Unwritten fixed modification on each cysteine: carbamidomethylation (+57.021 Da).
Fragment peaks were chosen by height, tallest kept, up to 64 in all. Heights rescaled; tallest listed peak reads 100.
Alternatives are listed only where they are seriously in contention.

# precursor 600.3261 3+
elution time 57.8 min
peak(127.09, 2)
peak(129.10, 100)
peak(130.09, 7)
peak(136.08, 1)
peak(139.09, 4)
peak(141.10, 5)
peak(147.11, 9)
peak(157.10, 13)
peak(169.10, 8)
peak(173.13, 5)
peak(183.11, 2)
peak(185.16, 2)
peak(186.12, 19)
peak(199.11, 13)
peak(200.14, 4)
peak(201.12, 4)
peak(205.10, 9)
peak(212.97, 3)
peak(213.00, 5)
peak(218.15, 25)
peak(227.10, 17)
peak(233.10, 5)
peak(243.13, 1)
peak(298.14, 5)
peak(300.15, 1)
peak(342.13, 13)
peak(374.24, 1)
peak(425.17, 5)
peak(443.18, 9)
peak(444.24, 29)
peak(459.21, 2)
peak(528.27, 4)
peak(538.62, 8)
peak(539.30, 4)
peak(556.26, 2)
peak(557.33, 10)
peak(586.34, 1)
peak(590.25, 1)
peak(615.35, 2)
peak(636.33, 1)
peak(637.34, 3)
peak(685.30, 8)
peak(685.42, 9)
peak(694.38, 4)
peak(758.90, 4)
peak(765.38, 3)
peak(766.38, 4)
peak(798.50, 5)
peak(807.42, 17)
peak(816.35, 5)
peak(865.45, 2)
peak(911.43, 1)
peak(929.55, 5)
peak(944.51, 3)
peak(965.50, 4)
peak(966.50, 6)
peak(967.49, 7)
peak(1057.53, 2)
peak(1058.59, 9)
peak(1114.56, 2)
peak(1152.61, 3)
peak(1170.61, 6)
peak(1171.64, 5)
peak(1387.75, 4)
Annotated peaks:
ion	m/z
y1+	147.11
y2+	218.15
y4+	444.24
y5+	557.33
y6+	685.42
y7+	798.50
y8+	929.55
y9+	1058.59
y10++	586.34
y12+	1387.75
y12++	694.38
y13++	758.90
y14++	807.42
y14+++	538.62
b2+	186.12
y1-H2O+	129.10
y1-NH3+	130.09
y2-H2O+	200.14
y2-NH3+	201.12
b2-NH3+	169.10
internal PEA	298.14
internal PED	342.13
internal PEDT	443.18
internal EDTL	459.21
internal PEDTL	556.26
internal PEDTLE	685.30
Suggested sequence: GKPEDTLEMLKLPEAK [near certain]
Calculated monoisotopic mass: 1797.9546 Da
Precursor mass error: +1.0 ppm
Matched intensity: 66%
Bonds covered: 12 of 15
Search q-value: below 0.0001
Organism: Dreissena polymorpha
Observed mass: 1797.956 Da
Order not fixed by the main ion series: G1-K2, D5-T6, P13-E14

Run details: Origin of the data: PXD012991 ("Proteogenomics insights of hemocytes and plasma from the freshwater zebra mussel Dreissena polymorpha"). Sample origin: Dreissena polymorpha. The protein sample was treated with trypsin for digestion. Acquisition instrument: Q Exactive.